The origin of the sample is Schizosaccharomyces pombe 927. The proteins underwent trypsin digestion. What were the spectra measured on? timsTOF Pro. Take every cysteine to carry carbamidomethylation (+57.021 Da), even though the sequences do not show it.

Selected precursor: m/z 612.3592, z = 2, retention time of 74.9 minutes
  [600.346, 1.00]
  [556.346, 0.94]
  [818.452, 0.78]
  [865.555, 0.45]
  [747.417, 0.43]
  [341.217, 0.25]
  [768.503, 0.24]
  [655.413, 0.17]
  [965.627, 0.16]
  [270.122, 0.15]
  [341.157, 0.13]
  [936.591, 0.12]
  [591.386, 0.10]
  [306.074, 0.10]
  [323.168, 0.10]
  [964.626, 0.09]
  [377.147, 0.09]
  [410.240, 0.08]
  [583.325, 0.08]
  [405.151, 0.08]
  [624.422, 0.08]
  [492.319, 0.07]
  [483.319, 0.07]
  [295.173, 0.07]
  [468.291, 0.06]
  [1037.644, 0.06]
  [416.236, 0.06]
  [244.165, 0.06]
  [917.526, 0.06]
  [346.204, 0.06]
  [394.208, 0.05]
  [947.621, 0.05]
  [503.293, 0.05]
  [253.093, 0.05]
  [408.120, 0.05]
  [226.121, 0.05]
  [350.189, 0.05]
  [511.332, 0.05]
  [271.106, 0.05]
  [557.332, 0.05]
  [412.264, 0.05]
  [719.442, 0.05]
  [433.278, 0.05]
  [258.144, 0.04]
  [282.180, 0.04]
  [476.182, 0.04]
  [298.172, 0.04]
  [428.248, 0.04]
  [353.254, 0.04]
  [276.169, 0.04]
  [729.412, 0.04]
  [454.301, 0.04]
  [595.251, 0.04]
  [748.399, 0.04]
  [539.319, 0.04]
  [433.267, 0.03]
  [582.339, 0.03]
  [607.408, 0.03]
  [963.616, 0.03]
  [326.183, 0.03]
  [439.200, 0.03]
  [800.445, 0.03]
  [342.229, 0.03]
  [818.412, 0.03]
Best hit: WTAPLVPLAQK (0.99)
PTMs: none
Theoretical neutral mass: 1222.7074 Da
Backbone bonds with an ion: 7 of 10
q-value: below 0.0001
Taxon: Schizosaccharomyces pombe
Residues whose order the peaks leave open: P7-L8, A9-K11
Interpreted peaks: y2-NH3 (258.144), b2-H2O (270.122), int(APL) (282.180), b3-H2O (341.157), y3 (346.204), int(PLAQ) (410.240), y8 2+ (433.278), y5-NH3 (539.319), y5 (556.346), int(PLVPLA) (591.386), y6 (655.413), b7-H2O (747.417), y7 (768.503), y8 (865.555), y9 (936.591), y10 (1037.644)